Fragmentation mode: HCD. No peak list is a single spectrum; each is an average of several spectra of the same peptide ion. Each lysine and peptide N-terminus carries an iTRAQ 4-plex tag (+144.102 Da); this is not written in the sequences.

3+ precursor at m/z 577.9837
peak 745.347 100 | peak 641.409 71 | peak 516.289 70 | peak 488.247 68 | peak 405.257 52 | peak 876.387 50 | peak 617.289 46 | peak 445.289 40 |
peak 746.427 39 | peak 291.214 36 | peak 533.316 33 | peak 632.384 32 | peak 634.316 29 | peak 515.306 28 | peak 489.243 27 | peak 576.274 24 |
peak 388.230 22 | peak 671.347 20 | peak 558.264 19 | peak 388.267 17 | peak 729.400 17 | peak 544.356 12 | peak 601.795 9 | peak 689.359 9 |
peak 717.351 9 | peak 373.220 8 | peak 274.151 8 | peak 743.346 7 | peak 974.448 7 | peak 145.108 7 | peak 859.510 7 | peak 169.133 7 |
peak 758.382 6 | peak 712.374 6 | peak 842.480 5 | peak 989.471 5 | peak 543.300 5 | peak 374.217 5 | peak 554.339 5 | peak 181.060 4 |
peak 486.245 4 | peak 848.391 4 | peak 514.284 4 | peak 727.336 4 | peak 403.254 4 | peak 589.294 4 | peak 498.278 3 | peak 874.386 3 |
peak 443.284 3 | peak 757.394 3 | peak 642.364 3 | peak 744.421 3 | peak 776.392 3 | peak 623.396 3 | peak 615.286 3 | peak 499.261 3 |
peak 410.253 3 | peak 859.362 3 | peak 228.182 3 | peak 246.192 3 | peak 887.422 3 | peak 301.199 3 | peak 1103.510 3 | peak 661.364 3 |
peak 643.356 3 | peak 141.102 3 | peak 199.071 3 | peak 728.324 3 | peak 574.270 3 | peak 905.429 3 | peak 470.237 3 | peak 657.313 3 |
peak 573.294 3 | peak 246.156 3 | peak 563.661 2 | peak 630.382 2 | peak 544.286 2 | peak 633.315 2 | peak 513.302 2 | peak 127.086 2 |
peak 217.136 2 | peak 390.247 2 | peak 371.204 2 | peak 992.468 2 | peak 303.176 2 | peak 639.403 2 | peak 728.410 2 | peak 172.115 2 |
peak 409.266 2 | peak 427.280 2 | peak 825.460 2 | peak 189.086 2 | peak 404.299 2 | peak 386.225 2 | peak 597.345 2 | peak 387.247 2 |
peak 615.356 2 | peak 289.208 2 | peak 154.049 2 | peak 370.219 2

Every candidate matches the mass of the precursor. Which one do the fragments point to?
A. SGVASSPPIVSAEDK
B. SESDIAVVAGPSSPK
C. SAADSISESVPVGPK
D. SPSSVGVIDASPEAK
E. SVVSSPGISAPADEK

C fits best. Matched fragment ions of the b and y series: 3 for A, 2 for B, 13 for C, 4 for D and 2 for E.

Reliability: firm
Labelled peaks:
145.108: cleaved tag
291.214: y1
303.176: b2
374.217: b3
388.267: y2
405.257: y7-H2O^2
427.280: y3-H2O
445.289: y3
489.243: b4
544.356: y4
558.264: b5-H2O
576.274: b5
641.409: y5
661.364: a6
671.347: b6-H2O
689.359: b6
758.382: b7-H2O
776.392: b7
887.422: b8-H2O
905.429: b8
974.448: b9-H2O
992.468: b9